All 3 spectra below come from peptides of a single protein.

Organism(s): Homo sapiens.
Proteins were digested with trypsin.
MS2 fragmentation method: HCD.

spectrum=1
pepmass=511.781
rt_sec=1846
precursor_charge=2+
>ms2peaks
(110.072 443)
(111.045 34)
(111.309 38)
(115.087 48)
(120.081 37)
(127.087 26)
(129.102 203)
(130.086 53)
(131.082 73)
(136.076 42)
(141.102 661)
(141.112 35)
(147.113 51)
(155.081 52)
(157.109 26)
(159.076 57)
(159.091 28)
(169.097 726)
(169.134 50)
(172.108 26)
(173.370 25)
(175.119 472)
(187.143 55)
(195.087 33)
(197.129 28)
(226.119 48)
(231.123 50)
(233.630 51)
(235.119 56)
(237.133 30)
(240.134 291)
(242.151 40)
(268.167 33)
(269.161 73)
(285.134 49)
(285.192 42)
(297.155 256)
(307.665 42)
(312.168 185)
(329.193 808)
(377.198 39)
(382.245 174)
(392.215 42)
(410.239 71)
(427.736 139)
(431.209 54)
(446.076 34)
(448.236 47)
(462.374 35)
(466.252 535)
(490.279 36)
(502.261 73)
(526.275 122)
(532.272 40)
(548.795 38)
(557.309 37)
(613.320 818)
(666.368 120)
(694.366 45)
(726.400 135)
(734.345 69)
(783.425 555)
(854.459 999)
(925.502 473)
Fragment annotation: y1 +R = 175.119 | y3 +PG = 329.193 | y4 +H = 466.252 | y5 +F = 613.320 | y6 +L = 726.400 | y7 +G = 783.425 | y7^2 = 392.215 | y8 +A = 854.459 | y8^2 = 427.736 | y9 +A = 925.502 | b2 +PA = 169.097 | b3 +A = 240.134 | b4 +G = 297.155 | b5 +L = 410.239 | b6 +F = 557.309 | b7 +H = 694.366 | y1-H2O = 157.109 | y3-NH3 = 312.168 | a2 = 141.102 | a4 = 269.161 | a5 = 382.245 | a7 = 666.368 | int. PG-CO = 127.087 | int. PG = 155.081 | int. HP = 235.119 | int. AGL = 242.151 | int. FH = 285.134 | imm H = 110.072 | imm F = 120.081
Best candidate: PAAGLFHPGR - 99%

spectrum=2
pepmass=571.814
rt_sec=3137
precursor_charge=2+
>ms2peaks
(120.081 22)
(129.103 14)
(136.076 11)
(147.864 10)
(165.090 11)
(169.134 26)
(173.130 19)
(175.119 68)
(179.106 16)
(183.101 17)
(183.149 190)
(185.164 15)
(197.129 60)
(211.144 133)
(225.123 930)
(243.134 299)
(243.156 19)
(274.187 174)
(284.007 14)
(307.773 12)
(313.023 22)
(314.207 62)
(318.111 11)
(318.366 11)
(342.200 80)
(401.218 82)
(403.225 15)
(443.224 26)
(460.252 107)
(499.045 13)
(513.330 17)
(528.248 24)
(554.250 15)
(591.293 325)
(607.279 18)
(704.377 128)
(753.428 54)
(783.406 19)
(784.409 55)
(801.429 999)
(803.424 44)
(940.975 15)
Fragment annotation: y1 +R = 175.119 | y2 +V = 274.187 | y3 +E = 403.225 | y4 +G = 460.252 | y5 +M = 591.293 | y6 +L = 704.377 | y7 +P = 801.429 | y7^2 = 401.218 | b2 +[Acetyl]-SL = 243.134 | b3 +V = 342.200 | y4-NH3 = 443.224 | y7-NH3 = 784.409 | b2-H2O = 225.123 | a3 = 314.207 | int. VP-CO = 169.134 | int. PL-CO = 183.149 | int. VP = 197.129 | int. PL = 211.144 | int. MGE = 318.111 | int. PLMGE = 528.248
Best candidate: [Acetyl]-SLVPLMGEVR - 99%

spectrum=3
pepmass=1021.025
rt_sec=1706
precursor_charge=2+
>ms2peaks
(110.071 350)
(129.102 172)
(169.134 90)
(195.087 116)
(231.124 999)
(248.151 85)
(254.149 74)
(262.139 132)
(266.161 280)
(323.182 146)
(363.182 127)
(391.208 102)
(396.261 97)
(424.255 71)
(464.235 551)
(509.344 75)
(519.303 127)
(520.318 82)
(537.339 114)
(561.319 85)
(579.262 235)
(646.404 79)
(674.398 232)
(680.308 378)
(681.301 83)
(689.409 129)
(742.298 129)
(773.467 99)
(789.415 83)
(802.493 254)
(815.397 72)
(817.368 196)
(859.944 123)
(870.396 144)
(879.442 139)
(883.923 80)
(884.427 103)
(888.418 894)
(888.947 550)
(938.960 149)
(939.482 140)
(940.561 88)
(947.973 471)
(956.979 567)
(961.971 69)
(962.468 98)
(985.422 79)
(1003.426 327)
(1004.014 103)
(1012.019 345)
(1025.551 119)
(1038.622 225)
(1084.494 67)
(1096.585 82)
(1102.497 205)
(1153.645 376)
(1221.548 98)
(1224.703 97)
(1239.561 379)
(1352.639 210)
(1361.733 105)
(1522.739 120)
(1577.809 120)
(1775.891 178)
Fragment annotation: y2 +DK = 262.139 | y4 +TT = 464.235 | y5 +D = 579.262 | y6 +T = 680.308 | y7 +H = 817.368 | y9 +DA = 1003.426 | y10 +V = 1102.497 | y11 +H = 1239.561 | y12 +L = 1352.639 | y14 +GL = 1522.739 | y16^2 +PV = 859.944 | y17 +G = 1775.891 | y18^2 +H = 956.979 | b2 +KH = 266.161 | b3 +G = 323.182 | b5 +PV = 519.303 | b7 +GL = 689.409 | b8 +L = 802.493 | b10 +HV = 1038.622 | b11 +D = 1153.645 | b13 +AH = 1361.733 | b15 +TD = 1577.809 | b15^2 = 789.415 | b18^2 +TTD = 947.973 | y1-H2O = 129.102 | y8-H2O = 870.396 | y9-H2O = 985.422 | y10-H2O = 1084.494 | y11-H2O = 1221.548 | y17-H2O^2 = 879.442 | b2-H2O = 248.151 | b18-H2O^2 = 938.960 | precursor-H2O^2 = 1012.019 | int. HG = 195.087 | int. GPV = 254.149 | int. HGPV = 391.208 | imm H = 110.071
Best candidate: KHGPVGLLHVDAHTDTTDK - 99%

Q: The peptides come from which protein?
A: Guanidino acid hydrolase, mitochondrial (AGMAT, Q9BSE5).

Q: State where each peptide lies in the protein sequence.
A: PAAGLFHPGR (21-30), KHGPVGLLHVDAHTDTTDK (175-193), SLVPLMGEVR (254-263).

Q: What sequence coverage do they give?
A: That is 39 of 352 residues, so 11%.